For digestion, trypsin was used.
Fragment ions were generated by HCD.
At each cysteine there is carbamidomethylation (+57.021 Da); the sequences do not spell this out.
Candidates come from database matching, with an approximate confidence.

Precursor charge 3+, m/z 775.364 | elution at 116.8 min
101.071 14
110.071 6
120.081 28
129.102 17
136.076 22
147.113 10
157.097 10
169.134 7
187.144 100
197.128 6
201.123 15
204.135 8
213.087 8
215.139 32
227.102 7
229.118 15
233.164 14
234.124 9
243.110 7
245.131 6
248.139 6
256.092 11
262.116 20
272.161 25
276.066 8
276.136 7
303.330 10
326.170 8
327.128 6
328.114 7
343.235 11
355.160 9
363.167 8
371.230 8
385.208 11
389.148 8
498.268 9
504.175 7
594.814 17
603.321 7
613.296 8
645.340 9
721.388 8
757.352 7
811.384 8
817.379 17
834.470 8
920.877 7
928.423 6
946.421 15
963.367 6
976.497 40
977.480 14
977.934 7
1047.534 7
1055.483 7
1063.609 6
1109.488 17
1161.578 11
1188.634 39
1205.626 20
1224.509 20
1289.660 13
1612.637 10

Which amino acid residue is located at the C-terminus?
That is lysine (K).

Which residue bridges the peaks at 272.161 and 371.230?
The gap amounts to 99.069; the matching residue is valine (V) at residue mass 99.068.

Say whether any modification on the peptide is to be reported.
No modifications to list.

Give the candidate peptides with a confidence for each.
TLGVIDIDCLDYEGFDHVDK
Conf.: almost certain
Competing matches: none close

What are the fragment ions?
147.11 is y1 +K; 498.27 is y4 +HVD; 613.30 is y5 +D; 817.38 is y7 +GF; 946.42 is y8 +E; 1109.49 is y9 +Y; 1224.51 is y10 +D; 1612.64 is y13 +DCL; 920.88 is y15²⁺ +DI; 1055.48 is y18²⁺ +GVI; 215.14 is b2 +TL; 272.16 is b3 +G; 371.23 is b4 +V; 129.10 is y1-H2O; 928.42 is y8-H2O; 197.13 is b2-H2O; 187.14 is a2; 343.24 is a4; 157.10 is internal GV; 201.12 is internal ID-CO; 229.12 is internal ID; 276.07 is internal DC; 385.21 is internal GVID; 389.15 is internal IDC; 504.18 is internal DIDC; 110.07 is imm H; 120.08 is imm F; 136.08 is imm Y

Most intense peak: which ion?
That peak, m/z 187.144, is a2: the first 2 residues (TL), charge 1+, minus CO.

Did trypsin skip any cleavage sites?
Zero.

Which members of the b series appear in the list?
b2, b3 and b4.